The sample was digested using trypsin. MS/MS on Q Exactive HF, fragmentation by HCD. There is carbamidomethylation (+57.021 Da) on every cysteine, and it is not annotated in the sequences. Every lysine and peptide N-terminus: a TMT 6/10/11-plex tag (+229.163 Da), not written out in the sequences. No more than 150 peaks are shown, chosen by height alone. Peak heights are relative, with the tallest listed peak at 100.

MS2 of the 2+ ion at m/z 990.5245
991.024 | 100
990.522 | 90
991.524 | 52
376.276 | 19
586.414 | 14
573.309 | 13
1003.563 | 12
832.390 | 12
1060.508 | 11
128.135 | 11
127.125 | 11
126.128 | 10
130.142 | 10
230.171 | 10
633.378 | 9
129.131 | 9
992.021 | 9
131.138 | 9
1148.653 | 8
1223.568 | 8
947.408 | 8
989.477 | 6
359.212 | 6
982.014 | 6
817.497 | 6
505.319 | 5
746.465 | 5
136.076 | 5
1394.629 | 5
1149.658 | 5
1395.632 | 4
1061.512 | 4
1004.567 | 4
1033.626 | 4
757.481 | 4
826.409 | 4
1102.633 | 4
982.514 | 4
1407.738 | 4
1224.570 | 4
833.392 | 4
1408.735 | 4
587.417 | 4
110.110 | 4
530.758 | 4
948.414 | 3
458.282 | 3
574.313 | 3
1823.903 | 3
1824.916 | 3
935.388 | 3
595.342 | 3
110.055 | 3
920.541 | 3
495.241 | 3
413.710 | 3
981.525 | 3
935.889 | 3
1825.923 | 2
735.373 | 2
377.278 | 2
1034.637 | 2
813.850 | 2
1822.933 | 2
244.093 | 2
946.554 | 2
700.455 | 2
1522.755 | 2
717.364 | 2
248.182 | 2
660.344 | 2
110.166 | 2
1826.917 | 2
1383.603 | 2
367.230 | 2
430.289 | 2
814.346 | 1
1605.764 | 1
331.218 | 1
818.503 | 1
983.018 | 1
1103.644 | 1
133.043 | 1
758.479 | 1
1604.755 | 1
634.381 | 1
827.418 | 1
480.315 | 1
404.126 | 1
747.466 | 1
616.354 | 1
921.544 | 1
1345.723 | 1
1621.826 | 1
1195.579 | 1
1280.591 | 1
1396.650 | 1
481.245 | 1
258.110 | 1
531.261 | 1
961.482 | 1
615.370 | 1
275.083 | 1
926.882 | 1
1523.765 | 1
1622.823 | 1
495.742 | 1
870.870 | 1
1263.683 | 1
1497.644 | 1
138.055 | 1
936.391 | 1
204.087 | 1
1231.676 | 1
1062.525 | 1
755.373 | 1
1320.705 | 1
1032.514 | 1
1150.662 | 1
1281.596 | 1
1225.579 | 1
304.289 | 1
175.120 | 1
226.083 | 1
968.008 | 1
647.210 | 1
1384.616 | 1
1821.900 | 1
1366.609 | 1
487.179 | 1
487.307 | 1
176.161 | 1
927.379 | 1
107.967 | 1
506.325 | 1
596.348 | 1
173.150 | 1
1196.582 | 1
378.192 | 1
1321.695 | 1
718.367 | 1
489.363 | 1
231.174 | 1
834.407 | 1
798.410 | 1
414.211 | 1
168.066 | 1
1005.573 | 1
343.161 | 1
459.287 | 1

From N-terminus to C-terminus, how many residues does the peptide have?
It contains 14 residues.

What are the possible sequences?
EVDSGN(deam)DIYGNPIK (very strong, 99%)

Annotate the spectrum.
126.128 reporter ion, 127.125 reporter ion, 128.135 reporter ion, 129.131 reporter ion, 130.142 reporter ion, 131.138 reporter ion, 136.076 immonium Y, 230.171 whole tag, 231.174 whole tag isotope, 331.218 a1, 359.212 b1, 376.276 y1, 377.278 y1 isotope, 430.289 a2, 458.282 b2, 459.287 b2 isotope, 489.363 y2, 573.309 b3, 574.313 b3 isotope, 586.414 y3, 587.417 y3 isotope, 660.344 b4, 700.455 y4, 717.364 b5, 718.367 b5 isotope, 757.481 y5, 758.479 y5 isotope, 832.390 b6, 833.392 b6 isotope, 920.541 y6, 921.544 y6 isotope, 947.408 b7, 948.414 b7 isotope, 981.525 parent-H2O++, 982.014 parent-NH3++, 982.514 parent-NH3++ isotope, 983.018 parent-NH3++ 2nd isotope, 990.522 parent++, 991.024 parent++ isotope, 991.524 parent++ 2nd isotope, 992.021 parent++ 3rd isotope, 1033.626 y7, 1034.637 y7 isotope, 1060.508 b8, 1061.512 b8 isotope, 1062.525 b8 2nd isotope, 1148.653 y8, 1149.658 y8 isotope, 1150.662 y8 2nd isotope, 1223.568 b9, 1224.570 b9 isotope, 1225.579 b9 2nd isotope, 1263.683 y9, 1280.591 b10, 1281.596 b10 isotope, 1320.705 y10, 1394.629 b11, 1395.632 b11 isotope, 1407.738 y11, 1408.735 y11 isotope, 1522.755 y12, 1523.765 y12 isotope, 1604.755 b13, 1605.764 b13 isotope, 1621.826 y13, 1622.823 y13 isotope

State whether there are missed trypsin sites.
Missed sites: 0.

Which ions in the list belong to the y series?
y1, y2, y3, y4, y5, y6, y7, y8, y9, y10, y11, y12 and y13.

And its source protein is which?
Metalloproteinase inhibitor 2 (Timp2, P30121), residues 54 to 67.

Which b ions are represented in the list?
b1, b2, b3, b4, b5, b6, b7, b8, b9, b10, b11 and b13.